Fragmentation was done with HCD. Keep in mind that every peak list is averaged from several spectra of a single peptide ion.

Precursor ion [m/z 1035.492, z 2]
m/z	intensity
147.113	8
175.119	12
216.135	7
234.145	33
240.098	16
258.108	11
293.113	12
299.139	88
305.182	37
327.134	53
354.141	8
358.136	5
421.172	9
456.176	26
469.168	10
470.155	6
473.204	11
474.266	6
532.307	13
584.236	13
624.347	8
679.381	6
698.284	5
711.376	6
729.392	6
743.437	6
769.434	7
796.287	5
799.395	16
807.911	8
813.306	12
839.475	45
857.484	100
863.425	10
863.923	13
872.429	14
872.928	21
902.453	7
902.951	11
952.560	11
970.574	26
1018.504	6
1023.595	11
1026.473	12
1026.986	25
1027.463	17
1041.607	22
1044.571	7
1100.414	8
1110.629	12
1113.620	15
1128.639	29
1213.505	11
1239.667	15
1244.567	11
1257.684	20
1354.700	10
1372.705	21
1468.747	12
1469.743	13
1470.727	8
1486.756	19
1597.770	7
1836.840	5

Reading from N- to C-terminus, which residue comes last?
A (alanine).

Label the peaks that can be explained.
305.182 = y3; 857.484 = y8; 970.574 = y9; 1041.607 = y10; 1128.639 = y11; 1257.684 = y12; 1372.705 = y13; 1486.756 = y14; 807.911 = y15++; 872.429 = y16++; 327.134 = b2; 456.176 = b3; 584.236 = b4; 698.284 = b5; 813.306 = b6; 1100.414 = b9; 1213.505 = b10; 839.475 = y8-H2O; 952.560 = y9-H2O; 1023.595 = y10-H2O; 1110.629 = y11-H2O; 1239.667 = y12-H2O; 1354.700 = y13-H2O; 1468.747 = y14-H2O; 1469.743 = y14-NH3; 1597.770 = y15-NH3; 799.395 = y15-NH3++; 863.425 = y16-H2O++; 863.923 = y16-NH3++; 796.287 = b6-NH3; 299.139 = a2; 1026.986 = p-NH3++; 216.135 = internal SK; 240.098 = internal EQ-H2O; 258.108 = internal EQ; 293.113 = internal YE; 358.136 = internal QND; 421.172 = internal YEQ; 872.928 = y16++ isotope; 1470.727 = y14-NH3 isotope

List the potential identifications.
{"YYEQNDESALPRN[+0.9840]IASKA": "99%"}

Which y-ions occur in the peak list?
y3, y8, y9, y10, y11, y12, y13, y14, y15 and y16.

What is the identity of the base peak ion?
The peak at m/z 857.484 comes from y8, that is, the last 8 residues (PRNIASKA), charge 1+.

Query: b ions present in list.
b2, b3, b4, b5, b6, b9 and b10.

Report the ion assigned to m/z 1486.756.
The identity of the m/z 1486.756 peak is y14: the last 14 residues (NDESALPRNIASKA), charge 1+.